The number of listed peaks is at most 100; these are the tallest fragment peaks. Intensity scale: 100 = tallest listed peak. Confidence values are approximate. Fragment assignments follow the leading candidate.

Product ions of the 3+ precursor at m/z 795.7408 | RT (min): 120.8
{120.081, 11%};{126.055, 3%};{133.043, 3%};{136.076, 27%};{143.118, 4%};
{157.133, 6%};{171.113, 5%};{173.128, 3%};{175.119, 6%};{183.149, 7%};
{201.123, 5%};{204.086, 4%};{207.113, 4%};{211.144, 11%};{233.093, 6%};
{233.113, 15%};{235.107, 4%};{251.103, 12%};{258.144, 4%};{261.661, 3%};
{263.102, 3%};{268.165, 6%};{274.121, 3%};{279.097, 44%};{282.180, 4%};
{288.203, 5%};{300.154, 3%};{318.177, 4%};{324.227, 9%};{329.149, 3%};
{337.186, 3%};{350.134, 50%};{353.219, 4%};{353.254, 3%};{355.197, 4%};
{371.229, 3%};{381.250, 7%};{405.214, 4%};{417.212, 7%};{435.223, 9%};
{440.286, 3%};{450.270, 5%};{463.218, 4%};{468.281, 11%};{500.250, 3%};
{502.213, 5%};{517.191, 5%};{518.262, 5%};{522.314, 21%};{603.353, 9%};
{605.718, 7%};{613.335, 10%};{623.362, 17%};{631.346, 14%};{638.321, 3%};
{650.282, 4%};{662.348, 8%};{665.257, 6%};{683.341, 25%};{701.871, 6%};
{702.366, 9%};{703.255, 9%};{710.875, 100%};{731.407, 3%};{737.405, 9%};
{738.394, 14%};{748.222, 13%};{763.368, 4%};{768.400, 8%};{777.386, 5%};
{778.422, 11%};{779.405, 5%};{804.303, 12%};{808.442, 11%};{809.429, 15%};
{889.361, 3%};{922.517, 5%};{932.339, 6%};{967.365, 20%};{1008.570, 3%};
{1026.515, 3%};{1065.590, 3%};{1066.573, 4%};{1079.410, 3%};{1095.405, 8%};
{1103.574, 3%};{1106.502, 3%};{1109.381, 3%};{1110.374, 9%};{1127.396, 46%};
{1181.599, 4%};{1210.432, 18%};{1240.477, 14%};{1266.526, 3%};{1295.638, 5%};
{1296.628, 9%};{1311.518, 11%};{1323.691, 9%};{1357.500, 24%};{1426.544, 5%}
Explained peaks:
- imm F, 120.081
- a_2+, 143.118
- b_2+, 171.113
- y_1+, 175.119
- y_4++, 261.661
- y_2+, 288.203
- b_4-H2O+, 353.219
- b_4+, 371.229
- y_7++, 405.214
- y_4+, 522.314
- y_5+, 623.362
- y_6+, 738.394
- y_15++, 777.386
- y_7+, 809.429
- y_8+, 922.517
- y_10+, 1066.573
- y_11+, 1181.599
- y_12+, 1296.628
ID: LGLSFNSISAVDN(+0.98)GSLAN(+0.98)TPHLR (prob. 0.85)
Calculated monoisotopic mass: 2384.1972 Da; Mass error: +1.4 ppm; Bonds covered: 13 of 22; Protein match: Decorin (DCN, P07585); Taxon: Homo sapiens; Neutral mass: 2384.201 Da; Residues the ladder does not order: L1-G2, L3-S4, F5-I8, S9-V11, G14-S15, P20-H21

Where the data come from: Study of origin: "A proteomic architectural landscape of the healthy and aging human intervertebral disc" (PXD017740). The sample was taken from Homo sapiens. Conditions of this sample: material: intervertebral disc; extract: 4M guanidine hydrochloride extract, tryptic peptides; fraction: high pH reversed-phase fraction 2. The digestion used trypsin. For these measurements the instrument was Orbitrap Fusion Lumos and fragmentation was done by HCD.